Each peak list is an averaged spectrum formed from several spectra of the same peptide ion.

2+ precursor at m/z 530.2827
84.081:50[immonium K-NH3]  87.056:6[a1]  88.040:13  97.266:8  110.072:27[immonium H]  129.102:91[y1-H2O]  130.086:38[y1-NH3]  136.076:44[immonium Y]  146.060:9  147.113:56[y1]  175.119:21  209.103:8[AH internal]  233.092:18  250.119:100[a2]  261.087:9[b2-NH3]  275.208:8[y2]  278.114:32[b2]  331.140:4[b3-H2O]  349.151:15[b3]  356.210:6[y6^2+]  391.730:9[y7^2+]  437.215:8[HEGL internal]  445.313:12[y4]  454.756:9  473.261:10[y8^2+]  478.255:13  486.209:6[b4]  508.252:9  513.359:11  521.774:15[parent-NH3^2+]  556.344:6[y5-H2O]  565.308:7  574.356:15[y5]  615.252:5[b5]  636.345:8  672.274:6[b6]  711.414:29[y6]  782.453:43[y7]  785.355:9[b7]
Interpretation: NYAHEGLKK - confident, 99%
Elemental formula: C47H74N14O14 | Monoisotopic mass: 1058.5509 Da | Intensity explained: 84% | Cleavages seen: 8 of 8 | Source protein: N-acetylneuraminate epimerase (nanM, P39371) | Position in protein: 294-302

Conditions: The sample comes from Escherichia coli. Fragment ions were generated by HCD.